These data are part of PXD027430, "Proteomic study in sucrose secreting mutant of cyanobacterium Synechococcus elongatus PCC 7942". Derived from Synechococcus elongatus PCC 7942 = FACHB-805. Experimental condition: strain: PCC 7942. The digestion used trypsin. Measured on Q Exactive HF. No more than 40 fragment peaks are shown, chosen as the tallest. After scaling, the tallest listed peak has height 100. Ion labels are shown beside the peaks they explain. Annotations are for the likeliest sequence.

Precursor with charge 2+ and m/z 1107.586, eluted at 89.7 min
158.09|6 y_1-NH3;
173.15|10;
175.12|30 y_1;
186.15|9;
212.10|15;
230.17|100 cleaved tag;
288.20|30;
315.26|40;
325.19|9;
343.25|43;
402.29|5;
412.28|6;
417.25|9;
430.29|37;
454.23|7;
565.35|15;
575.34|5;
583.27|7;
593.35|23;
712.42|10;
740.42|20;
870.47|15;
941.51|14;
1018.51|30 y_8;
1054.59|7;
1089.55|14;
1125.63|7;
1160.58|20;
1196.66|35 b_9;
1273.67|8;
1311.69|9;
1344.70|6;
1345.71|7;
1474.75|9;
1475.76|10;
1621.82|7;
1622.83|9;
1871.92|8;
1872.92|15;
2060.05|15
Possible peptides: {"[+229.1629]-NHFLAVVGEIEELMVER": "60%", "[+229.1629]-DPVSPPNPNITSGFHLHR": "5%", "anything else": "35%"}